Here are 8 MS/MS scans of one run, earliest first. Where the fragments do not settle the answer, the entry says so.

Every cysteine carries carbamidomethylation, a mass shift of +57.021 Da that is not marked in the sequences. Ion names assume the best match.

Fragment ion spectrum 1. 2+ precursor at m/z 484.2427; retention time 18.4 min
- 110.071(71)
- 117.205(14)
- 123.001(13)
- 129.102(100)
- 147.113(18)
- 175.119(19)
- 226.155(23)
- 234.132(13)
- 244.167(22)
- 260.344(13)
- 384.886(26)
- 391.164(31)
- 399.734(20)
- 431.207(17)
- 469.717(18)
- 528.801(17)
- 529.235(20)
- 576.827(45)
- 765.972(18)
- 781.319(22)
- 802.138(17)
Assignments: -
Likeliest peptide: unassigned
Observed mass: 966.471 Da

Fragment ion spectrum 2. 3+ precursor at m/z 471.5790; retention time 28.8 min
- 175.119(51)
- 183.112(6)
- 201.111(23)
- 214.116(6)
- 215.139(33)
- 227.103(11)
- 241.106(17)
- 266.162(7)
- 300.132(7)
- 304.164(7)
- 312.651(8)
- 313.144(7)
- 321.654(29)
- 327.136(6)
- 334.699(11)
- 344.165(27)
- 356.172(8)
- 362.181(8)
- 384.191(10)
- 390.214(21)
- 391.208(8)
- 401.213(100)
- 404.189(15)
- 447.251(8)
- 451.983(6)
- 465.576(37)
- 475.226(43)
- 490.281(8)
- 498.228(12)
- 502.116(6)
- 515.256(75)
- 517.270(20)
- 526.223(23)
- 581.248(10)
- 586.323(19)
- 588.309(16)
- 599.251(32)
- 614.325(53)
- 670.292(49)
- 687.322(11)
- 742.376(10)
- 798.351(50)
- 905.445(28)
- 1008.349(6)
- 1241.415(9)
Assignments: -
Likeliest peptide: unassigned
Observed mass: 1411.715 Da
Some peaks fit a peptide that may have been co-isolated: AFHNEAQVNPER/3 at m/z 471.23, with 175.119 -> y(1), 304.164 -> y(2), 356.172 -> b(3), 401.213 -> y(3), 515.256 -> y(4), 614.325 -> y(5), 670.292 -> b(6), 798.351 -> b(7)

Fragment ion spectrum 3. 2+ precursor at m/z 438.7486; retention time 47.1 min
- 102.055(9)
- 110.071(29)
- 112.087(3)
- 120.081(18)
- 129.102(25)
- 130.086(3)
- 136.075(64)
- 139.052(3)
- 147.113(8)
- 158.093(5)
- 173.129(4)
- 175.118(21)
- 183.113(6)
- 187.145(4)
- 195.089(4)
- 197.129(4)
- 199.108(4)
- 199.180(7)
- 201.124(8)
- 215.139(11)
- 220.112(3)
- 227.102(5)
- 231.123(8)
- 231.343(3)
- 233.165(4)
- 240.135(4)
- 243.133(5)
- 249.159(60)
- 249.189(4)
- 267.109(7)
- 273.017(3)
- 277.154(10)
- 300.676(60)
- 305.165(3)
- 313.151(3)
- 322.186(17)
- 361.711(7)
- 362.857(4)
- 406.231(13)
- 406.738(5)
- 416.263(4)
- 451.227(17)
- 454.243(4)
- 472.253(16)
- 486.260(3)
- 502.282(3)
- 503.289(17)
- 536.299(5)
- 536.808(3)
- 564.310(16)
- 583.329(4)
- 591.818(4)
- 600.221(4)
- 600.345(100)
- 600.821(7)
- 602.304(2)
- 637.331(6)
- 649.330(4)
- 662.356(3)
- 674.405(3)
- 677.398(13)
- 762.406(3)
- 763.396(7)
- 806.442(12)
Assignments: 112.087 -> imm R-NH3, 136.075 -> imm Y, 158.093 -> y(1)-NH3, 175.118 -> y(1), 249.159 -> a(2), 277.154 -> b(2), 300.676 -> y(5)++, 313.151 -> internal-PSQ, 416.263 -> y(3), 503.289 -> y(4), 600.345 -> y(5)
Likeliest peptide: YLPSQLR - 50%
Observed mass: 875.483 Da

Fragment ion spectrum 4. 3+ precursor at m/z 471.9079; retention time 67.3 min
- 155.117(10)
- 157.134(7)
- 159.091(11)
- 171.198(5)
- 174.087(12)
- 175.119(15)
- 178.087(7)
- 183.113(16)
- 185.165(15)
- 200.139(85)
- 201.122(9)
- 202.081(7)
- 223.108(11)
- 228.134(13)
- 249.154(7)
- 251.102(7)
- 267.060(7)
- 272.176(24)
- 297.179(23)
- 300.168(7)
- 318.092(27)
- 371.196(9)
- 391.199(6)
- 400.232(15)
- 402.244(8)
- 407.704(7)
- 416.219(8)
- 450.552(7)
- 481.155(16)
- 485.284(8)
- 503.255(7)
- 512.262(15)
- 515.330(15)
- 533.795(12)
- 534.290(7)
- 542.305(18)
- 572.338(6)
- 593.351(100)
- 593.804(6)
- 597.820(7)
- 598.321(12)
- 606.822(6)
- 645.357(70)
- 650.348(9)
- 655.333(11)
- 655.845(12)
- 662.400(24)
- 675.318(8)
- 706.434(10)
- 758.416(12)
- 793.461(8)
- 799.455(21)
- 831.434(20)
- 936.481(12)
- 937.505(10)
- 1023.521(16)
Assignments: -
Likeliest peptide: unidentified
Observed mass: 1412.702 Da

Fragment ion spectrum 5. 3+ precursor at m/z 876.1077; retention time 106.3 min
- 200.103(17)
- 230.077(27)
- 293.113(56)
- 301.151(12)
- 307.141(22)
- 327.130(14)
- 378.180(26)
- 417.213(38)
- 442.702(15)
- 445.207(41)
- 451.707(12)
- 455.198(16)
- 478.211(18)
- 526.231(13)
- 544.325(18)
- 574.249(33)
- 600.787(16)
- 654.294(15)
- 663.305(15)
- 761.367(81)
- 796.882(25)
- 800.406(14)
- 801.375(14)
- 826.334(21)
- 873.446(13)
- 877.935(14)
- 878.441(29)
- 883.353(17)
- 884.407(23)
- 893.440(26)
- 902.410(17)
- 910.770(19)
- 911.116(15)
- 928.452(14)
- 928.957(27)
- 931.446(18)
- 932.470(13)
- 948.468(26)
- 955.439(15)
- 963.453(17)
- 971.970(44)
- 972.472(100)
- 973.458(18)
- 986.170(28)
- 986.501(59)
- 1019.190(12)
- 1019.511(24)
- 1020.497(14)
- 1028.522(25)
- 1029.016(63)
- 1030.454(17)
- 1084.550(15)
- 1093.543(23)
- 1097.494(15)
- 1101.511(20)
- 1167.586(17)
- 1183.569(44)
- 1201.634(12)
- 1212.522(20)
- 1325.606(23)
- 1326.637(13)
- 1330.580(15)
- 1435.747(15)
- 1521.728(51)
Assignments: 800.406 -> y(21)+++, 1521.728 -> b(14)
Likeliest peptide: GGIEQTICMLDGVFAFILLDTANK - 35%
Observed mass: 2625.301 Da

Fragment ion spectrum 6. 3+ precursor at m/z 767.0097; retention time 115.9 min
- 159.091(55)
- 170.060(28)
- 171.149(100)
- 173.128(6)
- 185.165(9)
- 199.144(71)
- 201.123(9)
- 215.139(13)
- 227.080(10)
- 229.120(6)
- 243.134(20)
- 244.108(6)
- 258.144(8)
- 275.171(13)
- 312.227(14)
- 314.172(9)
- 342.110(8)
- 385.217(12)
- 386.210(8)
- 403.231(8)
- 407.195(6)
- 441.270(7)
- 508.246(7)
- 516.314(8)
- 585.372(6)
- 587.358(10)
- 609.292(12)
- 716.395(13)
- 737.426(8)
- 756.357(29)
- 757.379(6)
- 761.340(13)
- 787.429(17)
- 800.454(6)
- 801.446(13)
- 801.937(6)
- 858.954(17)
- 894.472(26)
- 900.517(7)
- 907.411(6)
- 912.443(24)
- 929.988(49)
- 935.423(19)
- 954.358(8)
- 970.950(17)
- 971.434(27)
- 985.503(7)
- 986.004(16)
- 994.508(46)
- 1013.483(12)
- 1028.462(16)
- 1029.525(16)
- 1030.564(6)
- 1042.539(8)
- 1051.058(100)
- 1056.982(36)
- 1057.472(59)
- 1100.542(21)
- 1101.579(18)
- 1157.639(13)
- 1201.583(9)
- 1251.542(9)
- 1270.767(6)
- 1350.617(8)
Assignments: -
Likeliest peptide: no confident match
Observed mass: 2298.007 Da
Some peaks fit a peptide that may have been co-isolated: VVLEAADETTLKELAEALQQK/3 at m/z 767.09, with 199.144 -> b(2), 275.171 -> y(2), 312.227 -> b(3), 403.231 -> y(3), 441.270 -> b(4), 516.314 -> y(4), 716.395 -> y(6), 787.429 -> y(7), 900.517 -> y(8)

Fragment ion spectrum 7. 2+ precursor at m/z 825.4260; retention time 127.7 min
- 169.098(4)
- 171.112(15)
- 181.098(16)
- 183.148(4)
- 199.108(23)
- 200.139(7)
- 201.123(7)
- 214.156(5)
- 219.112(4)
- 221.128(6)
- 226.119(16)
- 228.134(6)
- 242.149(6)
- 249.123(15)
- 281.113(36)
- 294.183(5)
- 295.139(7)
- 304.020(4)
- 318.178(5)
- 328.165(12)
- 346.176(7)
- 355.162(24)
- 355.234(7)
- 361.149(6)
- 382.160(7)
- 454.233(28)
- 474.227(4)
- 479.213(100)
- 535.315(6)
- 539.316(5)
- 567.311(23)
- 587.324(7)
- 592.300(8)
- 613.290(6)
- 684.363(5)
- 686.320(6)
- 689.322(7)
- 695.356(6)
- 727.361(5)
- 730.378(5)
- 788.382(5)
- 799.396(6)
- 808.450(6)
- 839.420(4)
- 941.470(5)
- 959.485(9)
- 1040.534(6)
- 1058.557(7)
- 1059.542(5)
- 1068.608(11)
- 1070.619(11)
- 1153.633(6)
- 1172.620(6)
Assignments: -
Likeliest peptide: none found
Observed mass: 1648.837 Da

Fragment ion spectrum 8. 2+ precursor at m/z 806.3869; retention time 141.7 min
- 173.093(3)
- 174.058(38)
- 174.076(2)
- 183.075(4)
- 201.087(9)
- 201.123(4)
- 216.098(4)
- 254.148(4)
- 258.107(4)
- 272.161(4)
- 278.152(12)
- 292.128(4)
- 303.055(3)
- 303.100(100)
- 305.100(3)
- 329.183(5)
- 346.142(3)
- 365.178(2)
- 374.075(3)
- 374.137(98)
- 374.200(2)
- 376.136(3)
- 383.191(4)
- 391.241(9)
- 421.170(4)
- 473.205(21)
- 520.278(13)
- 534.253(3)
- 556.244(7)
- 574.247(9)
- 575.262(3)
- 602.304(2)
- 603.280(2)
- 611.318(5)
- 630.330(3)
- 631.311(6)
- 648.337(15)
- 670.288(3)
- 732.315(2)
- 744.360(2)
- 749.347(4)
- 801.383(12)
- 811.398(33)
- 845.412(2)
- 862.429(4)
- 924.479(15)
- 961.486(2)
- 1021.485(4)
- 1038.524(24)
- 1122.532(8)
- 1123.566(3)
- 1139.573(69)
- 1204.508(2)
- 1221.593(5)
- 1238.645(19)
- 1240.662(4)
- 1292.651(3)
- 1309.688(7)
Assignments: -
Likeliest peptide: unassigned
Observed mass: 1610.759 Da

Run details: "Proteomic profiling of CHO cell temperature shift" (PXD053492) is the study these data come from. Biological source: Cricetulus griseus. The sample: strain: CHO-K1 (monoclonal antibody producing); material: cells; medium: SFM-II; treatment: 37 °C (no shift). Enzyme: trypsin. The measurements used Orbitrap Eclipse as the mass spectrometer and HCD for fragmentation.